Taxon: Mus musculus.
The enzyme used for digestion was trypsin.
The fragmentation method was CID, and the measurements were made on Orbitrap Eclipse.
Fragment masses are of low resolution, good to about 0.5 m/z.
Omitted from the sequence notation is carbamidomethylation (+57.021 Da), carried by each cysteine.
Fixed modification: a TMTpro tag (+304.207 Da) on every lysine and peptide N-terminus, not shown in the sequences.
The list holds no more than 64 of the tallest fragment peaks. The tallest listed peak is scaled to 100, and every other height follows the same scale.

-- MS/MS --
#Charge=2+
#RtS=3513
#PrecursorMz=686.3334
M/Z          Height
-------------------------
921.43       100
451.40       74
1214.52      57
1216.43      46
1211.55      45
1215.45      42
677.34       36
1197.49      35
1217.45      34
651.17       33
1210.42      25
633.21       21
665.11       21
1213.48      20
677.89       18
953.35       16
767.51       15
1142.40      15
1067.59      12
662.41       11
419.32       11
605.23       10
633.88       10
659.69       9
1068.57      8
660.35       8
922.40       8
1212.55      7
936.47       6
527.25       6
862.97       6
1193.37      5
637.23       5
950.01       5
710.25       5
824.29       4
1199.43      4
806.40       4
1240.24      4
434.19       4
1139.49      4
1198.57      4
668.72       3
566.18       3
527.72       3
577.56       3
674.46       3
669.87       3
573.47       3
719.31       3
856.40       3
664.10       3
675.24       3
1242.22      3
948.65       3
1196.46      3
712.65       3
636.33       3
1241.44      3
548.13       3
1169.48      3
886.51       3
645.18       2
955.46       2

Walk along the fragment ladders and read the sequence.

Precursor m/z 686.3334, charge 2+, neutral mass 1370.652 Da.

y ladder, starting at 19.018 for water plus a proton, read from the C-terminus:
y? 451.40: +432.38 = maybe K(+304.21)
y? 566.18: +114.78 = D
y? 710.25: +144.07 = possibly G + S
y? 767.51: +57.26 = G
y? 953.35: +185.84 = W
From the final y ion to the whole peptide (MH+): 418.31 = N with the terminal +304.21

b series from the N-terminal end, starting value H+ (1.007):
b1 419.32: +418.31 = N with the terminal +304.21
b2 605.23: +185.91 = W
b3 662.41: +57.18 = G
b4 719.31: +56.90 = G
b5 806.40: +87.09 = S
b6 921.43: +115.03 = D
b8 1197.49: +276.06 = possibly E + F, or E + M(+15.99), or L/I + Y
Step from the last b ion to MH+ less water: 156.16 = R

These steps get as far as NWGGSD<gap 276.06>R, leaving the gaps open.

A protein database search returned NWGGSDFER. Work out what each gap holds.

FE accounts for the 276.06 gap (calc. 276.111).
Calculated mass 1370.654 Da; observed 1370.652 Da.

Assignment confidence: very strong, 99%
Peaks accounted for: b1 (419.32), y3-NH3 (434.19), y3 (451.40), y4 (566.18), b2 (605.23), y5-NH3 (636.33), b3 (662.41), prec-H2O++ (677.34), y6 (710.25), b4 (719.31), y7 (767.51), b5 (806.40), b6 (921.43), b6 13C (922.40), y8-NH3 (936.47), y8 (953.35), b8 (1197.49), b8 13C (1198.57)